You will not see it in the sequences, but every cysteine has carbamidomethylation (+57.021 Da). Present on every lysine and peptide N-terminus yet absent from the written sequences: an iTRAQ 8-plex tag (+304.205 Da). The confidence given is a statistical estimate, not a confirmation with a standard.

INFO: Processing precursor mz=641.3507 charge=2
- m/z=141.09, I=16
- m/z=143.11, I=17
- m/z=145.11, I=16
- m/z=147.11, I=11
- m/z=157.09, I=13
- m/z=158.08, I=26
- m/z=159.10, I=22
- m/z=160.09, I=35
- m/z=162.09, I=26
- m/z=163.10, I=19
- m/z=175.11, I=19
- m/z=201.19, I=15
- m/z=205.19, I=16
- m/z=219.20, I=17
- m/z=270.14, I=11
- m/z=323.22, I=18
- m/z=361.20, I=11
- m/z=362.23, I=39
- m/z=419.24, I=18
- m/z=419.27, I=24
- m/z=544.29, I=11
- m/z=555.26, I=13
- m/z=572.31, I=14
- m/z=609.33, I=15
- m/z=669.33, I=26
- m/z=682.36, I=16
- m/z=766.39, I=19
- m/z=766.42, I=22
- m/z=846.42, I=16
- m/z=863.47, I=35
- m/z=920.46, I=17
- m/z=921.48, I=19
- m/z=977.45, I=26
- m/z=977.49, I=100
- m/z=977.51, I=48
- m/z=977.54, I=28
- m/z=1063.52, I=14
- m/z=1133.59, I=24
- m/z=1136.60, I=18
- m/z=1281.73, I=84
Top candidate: GGPPPPNWR
Assignment confidence: 0.99
Runners-up: -
Mods: only the fixed ones; Matched intensity: 24%; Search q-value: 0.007; Taxon: Felis catus; Neutral mass: 1280.687 Da; Residues whose order the peaks leave open: P5-N7
Explained peaks:
- m/z=141.09, I=16 = unassigned
- m/z=143.11, I=17 = unassigned
- m/z=145.11, I=16 = unassigned
- m/z=147.11, I=11 = unassigned
- m/z=157.09, I=13 = unassigned
- m/z=158.08, I=26 = unassigned
- m/z=159.10, I=22 = unassigned
- m/z=160.09, I=35 = unassigned
- m/z=162.09, I=26 = unassigned
- m/z=163.10, I=19 = unassigned
- m/z=175.11, I=19 = y1
- m/z=201.19, I=15 = unassigned
- m/z=205.19, I=16 = unassigned
- m/z=219.20, I=17 = unassigned
- m/z=270.14, I=11 = unassigned
- m/z=323.22, I=18 = unassigned
- m/z=361.20, I=11 = y2
- m/z=362.23, I=39 = b1
- m/z=419.24, I=18 = b2
- m/z=419.27, I=24 = unassigned
- m/z=544.29, I=11 = unassigned
- m/z=555.26, I=13 = y4-NH3
- m/z=572.31, I=14 = unassigned
- m/z=609.33, I=15 = unassigned
- m/z=669.33, I=26 = y5
- m/z=682.36, I=16 = unassigned
- m/z=766.39, I=19 = y6
- m/z=766.42, I=22 = unassigned
- m/z=846.42, I=16 = y7-NH3
- m/z=863.47, I=35 = y7
- m/z=920.46, I=17 = y8
- m/z=921.48, I=19 = b7
- m/z=977.45, I=26 = unassigned
- m/z=977.49, I=100 = unassigned
- m/z=977.51, I=48 = unassigned
- m/z=977.54, I=28 = unassigned
- m/z=1063.52, I=14 = unassigned
- m/z=1133.59, I=24 = unassigned
- m/z=1136.60, I=18 = unassigned
- m/z=1281.73, I=84 = unassigned

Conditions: The sample comes from Felis catus. Conditions of this sample: time: 7 days post-infection. Digestion of the proteins employed trypsin. Measurements were performed with TripleTOF 5600 as the instrument.